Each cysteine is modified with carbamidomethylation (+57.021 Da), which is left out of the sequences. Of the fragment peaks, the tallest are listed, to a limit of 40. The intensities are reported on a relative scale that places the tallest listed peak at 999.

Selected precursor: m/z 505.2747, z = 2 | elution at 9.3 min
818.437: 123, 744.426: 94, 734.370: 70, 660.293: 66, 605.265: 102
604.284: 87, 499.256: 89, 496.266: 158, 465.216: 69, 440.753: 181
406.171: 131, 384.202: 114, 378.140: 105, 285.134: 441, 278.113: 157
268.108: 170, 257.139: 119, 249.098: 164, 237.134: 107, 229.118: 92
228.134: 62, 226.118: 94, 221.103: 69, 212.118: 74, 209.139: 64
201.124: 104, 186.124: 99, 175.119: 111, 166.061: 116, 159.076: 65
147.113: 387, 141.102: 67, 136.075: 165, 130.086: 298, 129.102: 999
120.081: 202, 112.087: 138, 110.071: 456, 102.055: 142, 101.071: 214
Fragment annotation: {"129.102": "y1-H2O", "110.071": "imm H", "147.113": "y1", "130.086": "y1-NH3", "101.071": "a1", "249.098": "b2-NH3", "496.266": "precursor-H2O^2", "102.055": "imm E", "378.140": "b3-NH3", "605.265": "b5-NH3", "744.426": "y6", "604.284": "b5-H2O"}
Matches: {"QHEVQLQK": 0.90}
Chemical formula: C43H72N14O14; Precursor mass error: -0.4 ppm; Explained intensity: 49%; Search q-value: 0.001; Source protein: Histone deacetylase 5 (HDAC5, Q9UQL6); Location: 108-115; Protein's organism: Homo sapiens; Neutral mass: 1008.535 Da; Order not shown by the fragments: Q1-H2, E3-Q7

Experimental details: Species: Homo sapiens. The sample was digested using trypsin. The peptide ions were fragmented by HCD; the mass spectrometer was Q Exactive.